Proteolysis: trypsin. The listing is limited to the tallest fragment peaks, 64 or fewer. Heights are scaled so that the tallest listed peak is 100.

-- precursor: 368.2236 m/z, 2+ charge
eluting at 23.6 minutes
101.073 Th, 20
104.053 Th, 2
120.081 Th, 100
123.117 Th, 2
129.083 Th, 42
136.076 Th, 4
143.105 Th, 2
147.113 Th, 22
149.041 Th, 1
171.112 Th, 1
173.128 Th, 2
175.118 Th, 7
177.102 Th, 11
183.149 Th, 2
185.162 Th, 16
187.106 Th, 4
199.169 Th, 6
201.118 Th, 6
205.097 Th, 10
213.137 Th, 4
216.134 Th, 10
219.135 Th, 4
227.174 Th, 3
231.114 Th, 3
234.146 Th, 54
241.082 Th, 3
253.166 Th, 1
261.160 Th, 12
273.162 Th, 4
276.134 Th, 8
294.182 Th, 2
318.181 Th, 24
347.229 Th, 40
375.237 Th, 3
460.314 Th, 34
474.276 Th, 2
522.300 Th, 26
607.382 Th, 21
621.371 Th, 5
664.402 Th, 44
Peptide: AGFLLSK, probability 99%
PTMs: none | Molecular formula: C35H58N8O9 | Monoisotopic mass: 734.4327 Da | Precursor error: -0.0 ppm | Intensity explained: 69% | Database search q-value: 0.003
Peak annotations: 120.08 is immonium F | 147.11 is y1 | 177.10 is int. GF-CO | 205.10 is int. GF | 216.13 is y2-H2O | 227.17 is int. LL | 234.15 is y2 | 261.16 is int. FL | 276.13 is b3 | 318.18 is int. GFL | 347.23 is y3 | 460.31 is y4 | 607.38 is y5 | 664.40 is y6